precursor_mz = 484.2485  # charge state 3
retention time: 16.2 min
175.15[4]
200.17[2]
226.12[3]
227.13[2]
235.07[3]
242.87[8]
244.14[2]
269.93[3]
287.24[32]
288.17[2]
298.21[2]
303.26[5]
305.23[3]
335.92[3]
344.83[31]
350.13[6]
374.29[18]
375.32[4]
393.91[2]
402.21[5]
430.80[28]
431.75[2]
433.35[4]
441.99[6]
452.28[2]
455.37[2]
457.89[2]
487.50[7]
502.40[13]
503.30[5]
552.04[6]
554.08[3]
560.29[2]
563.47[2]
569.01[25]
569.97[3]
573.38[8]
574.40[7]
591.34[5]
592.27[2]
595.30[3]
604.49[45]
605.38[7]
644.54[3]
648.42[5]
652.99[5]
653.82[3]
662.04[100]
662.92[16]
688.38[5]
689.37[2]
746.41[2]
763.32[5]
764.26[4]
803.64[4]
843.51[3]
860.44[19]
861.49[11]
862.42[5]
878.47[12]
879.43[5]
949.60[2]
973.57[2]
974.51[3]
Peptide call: KDAYIGDDAQAKR (near certain)
Mods: none
Molecular formula: C61H99N19O22
Calculated monoisotopic mass: 1449.7212 Da
Explained intensity: 74%
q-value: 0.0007
Protein: Actin (O65204)
Protein positions: 52-64
Neutral mass: 1449.724 Da
Stretches of unproven order: none
Fragment matches: y12(2+) = 662.04 | y11(2+) = 604.49 | a3 = 287.24 | y6(2+) = 344.83 | y8(2+) or b8-H2O(2+) = 430.80 | y10(2+) = 569.01 | y8 = 860.44 | y3 = 374.29 | y4 = 502.40 | b8 = 878.47 | y8 13C = 861.49 | y5 = 573.38 | b8 13C = 879.43 | b5 = 591.34 | y6 = 688.38 | y4 13C = 503.30 | b7 = 763.32 | b6 = 648.42 | y7(2+) = 402.21 | y2 = 303.26 | y1 = 175.15 | y3 13C = 375.32 | b2-H2O = 226.12 | y9 = 973.57 | b2 = 244.14 | b3-NH3 = 298.21 | y6 13C = 689.37 | b9 = 949.60 | b5 13C = 592.27

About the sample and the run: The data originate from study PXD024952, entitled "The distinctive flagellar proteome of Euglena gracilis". Derived from Euglena gracilis. Sample details: strain: Z1; medium: Hutner's medium; material: flagellar fraction. Proteins were proteolysed with trypsin. Fragmentation by CID; spectra measured on LTQ Orbitrap Velos. Fragment tolerance: 0.5 m/z.